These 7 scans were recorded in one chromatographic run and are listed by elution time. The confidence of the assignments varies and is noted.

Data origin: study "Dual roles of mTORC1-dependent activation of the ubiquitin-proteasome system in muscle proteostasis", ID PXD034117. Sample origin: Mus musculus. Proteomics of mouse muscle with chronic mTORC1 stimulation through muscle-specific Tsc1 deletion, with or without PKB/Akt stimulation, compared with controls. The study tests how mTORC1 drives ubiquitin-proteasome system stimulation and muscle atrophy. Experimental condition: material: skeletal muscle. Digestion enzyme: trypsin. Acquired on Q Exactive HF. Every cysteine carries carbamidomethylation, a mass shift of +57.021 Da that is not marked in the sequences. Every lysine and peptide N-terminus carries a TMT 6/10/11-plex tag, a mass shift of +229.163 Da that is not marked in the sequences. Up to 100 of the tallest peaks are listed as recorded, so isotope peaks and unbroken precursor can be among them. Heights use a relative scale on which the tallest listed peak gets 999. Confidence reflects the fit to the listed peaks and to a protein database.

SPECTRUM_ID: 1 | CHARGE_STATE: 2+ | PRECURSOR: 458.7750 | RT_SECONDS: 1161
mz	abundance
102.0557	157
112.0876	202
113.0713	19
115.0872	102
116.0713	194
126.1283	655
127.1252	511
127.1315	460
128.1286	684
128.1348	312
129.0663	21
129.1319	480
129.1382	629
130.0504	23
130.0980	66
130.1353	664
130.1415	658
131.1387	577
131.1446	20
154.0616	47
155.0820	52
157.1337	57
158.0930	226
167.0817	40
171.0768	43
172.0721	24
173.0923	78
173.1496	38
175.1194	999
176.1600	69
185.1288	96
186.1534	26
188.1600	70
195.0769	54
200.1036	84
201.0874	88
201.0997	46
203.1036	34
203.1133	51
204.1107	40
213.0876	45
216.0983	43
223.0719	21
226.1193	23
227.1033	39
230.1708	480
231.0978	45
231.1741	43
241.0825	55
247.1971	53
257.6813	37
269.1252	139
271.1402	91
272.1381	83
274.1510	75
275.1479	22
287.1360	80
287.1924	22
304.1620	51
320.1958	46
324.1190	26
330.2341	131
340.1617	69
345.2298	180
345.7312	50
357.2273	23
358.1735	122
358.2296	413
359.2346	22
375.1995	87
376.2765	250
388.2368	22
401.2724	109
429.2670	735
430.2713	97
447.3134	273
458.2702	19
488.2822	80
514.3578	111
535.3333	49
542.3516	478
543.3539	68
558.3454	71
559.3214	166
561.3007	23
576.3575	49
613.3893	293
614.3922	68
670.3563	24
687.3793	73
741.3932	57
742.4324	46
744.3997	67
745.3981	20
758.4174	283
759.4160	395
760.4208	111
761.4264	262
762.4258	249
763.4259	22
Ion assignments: -
Leading candidate: no peptide assigned

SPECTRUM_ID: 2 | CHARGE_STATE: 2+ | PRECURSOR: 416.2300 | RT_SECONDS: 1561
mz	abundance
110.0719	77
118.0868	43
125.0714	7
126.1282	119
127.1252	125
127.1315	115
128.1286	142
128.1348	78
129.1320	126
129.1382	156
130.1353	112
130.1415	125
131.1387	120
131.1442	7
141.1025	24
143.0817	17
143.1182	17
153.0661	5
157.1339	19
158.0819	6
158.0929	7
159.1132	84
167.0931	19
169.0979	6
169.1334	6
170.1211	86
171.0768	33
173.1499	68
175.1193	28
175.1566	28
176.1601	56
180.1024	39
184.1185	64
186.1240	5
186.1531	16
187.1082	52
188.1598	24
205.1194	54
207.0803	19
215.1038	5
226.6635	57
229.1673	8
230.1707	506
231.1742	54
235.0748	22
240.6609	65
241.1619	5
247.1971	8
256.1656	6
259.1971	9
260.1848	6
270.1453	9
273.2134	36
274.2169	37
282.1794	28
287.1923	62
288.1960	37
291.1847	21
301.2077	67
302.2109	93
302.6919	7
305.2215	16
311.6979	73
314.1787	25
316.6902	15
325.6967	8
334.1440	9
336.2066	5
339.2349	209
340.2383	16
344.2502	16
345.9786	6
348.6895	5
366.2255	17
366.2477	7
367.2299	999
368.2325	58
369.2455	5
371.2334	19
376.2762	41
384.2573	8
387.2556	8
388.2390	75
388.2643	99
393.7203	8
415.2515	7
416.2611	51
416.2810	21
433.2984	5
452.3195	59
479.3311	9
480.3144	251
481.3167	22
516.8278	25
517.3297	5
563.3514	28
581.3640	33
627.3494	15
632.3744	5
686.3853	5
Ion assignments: -
Leading candidate: unidentified

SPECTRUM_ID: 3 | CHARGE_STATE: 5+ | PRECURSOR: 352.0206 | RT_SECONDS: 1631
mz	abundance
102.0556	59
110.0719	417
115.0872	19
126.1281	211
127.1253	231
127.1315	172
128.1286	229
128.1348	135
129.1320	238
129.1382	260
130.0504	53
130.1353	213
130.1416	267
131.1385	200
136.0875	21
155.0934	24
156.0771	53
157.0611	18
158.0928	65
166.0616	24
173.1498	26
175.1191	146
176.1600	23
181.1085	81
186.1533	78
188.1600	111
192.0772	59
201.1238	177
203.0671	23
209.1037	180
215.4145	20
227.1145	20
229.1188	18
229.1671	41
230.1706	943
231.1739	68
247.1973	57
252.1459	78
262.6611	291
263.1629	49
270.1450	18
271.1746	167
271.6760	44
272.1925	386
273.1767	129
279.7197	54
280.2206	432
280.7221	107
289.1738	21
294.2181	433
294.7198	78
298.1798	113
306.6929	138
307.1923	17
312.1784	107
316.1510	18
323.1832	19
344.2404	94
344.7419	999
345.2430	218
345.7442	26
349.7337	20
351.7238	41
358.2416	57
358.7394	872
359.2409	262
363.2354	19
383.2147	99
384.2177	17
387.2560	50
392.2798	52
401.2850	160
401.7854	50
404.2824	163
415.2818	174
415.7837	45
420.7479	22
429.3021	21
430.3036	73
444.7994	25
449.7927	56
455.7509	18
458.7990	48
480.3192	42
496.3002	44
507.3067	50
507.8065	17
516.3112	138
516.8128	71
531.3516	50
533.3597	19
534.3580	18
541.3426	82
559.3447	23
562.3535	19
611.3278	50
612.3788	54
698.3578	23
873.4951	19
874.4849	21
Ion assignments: 175.1191 [y_1 +R]; 344.7419 [y_3++ +RK]; 401.2850 [y_4++ +L]; 458.7990 [y_5++ +D]; 516.3112 [y_6++ +D]; 158.0928 [y_1-NH3]; 449.7927 [y_5-H2O++]; 507.3067 [y_6-H2O++]; 612.3788 [y_8-H2O++]; 230.1706 [whole tag]; 126.1281 [tag reporter]; 127.1253 [tag reporter]; 127.1315 [tag reporter]; 128.1286 [tag reporter]; 128.1348 [tag reporter]; 129.1320 [tag reporter]; 129.1382 [tag reporter]; 130.1353 [tag reporter]; 130.1416 [tag reporter]; 131.1385 [tag reporter]; 231.1739 [whole tag isotope]; 345.2430 [y_3++ isotope]; 345.7442 [y_3++ 2nd isotope]; 401.7854 [y_4++ isotope]; 507.8065 [y_6-H2O++ isotope]; 516.8128 [y_6++ isotope]
Leading candidate: VWIPDDLRKR
Confidence: 35%
Alternatives: none close

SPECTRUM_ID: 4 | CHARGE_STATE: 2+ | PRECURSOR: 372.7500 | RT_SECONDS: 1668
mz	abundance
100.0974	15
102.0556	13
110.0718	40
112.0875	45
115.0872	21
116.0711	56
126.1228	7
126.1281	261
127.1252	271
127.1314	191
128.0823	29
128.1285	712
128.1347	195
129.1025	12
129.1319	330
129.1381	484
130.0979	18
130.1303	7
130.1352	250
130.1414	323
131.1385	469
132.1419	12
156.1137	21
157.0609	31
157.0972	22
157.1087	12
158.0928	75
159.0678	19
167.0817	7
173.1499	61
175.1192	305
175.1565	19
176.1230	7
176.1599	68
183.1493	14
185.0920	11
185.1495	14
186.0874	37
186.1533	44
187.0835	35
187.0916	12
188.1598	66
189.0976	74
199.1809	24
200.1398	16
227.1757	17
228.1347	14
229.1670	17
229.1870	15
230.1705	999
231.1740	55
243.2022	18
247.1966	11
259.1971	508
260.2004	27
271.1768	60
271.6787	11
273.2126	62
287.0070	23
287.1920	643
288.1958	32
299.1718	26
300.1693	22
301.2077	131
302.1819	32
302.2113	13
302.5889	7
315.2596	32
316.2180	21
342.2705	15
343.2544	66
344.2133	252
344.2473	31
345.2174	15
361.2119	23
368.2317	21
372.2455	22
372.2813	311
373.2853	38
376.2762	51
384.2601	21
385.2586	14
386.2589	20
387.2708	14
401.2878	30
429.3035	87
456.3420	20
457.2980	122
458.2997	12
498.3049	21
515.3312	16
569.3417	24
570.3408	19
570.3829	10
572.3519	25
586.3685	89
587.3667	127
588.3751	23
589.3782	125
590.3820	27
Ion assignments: -
Leading candidate: not identified

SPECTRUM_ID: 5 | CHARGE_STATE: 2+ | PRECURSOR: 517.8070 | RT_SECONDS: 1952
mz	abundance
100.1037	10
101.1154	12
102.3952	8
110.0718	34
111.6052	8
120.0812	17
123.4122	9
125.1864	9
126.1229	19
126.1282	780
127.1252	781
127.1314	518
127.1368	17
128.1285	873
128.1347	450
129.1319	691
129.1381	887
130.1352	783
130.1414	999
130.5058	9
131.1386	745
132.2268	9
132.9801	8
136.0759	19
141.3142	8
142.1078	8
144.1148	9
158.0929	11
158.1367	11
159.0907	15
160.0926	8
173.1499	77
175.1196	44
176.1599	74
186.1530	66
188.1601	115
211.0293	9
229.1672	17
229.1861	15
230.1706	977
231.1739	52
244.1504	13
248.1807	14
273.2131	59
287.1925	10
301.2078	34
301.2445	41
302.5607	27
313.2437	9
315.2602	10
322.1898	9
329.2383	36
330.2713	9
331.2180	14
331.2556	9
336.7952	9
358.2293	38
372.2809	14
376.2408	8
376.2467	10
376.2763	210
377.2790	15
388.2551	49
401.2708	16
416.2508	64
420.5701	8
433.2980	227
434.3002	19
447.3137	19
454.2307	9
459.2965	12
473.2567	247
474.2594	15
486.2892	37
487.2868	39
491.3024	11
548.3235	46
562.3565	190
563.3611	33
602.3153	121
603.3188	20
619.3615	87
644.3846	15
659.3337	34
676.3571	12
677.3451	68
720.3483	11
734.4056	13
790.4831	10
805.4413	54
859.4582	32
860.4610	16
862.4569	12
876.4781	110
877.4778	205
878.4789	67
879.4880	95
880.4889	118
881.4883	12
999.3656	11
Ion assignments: -
Leading candidate: not identified

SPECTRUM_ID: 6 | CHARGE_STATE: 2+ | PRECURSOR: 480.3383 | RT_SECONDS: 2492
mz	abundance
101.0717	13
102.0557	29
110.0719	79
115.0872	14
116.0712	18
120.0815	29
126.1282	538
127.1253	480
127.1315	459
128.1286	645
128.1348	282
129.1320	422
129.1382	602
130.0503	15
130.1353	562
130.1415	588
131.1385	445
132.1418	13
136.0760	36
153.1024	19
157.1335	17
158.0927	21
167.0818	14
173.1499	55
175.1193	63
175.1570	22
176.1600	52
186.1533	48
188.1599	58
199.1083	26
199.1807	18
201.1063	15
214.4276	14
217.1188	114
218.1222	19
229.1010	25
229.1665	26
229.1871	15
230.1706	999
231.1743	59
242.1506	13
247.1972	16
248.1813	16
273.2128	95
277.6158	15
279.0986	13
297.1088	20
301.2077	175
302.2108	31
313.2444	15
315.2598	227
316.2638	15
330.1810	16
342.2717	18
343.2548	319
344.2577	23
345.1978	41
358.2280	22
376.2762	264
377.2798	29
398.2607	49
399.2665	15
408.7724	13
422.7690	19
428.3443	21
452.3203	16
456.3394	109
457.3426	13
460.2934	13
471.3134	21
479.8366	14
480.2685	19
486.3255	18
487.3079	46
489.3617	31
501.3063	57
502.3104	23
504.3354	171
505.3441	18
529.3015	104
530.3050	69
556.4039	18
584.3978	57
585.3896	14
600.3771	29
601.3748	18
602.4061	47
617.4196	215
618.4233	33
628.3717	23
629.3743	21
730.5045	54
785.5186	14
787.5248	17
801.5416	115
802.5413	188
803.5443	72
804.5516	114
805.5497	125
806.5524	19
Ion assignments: -
Leading candidate: none found

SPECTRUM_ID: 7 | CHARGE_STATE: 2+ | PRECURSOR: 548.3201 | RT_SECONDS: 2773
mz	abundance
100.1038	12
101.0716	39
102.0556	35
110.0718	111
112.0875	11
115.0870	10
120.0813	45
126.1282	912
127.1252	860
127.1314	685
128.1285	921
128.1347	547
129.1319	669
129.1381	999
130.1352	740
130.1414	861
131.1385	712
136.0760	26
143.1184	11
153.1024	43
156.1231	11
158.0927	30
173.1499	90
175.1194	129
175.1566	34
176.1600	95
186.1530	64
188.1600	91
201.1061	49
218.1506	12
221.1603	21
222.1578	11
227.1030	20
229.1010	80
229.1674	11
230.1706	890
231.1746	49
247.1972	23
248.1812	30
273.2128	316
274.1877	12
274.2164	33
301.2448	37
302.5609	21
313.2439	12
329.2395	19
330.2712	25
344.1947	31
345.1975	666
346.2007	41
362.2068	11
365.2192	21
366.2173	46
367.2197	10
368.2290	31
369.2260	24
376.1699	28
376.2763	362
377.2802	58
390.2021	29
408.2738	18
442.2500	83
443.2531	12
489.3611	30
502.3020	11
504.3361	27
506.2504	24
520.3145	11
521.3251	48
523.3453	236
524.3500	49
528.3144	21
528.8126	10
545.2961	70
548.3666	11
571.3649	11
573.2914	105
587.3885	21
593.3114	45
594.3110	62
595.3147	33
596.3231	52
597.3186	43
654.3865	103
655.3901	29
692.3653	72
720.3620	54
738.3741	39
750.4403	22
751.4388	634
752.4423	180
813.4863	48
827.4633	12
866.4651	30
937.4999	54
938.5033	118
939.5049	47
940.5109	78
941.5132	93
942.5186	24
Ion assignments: -
Leading candidate: unknown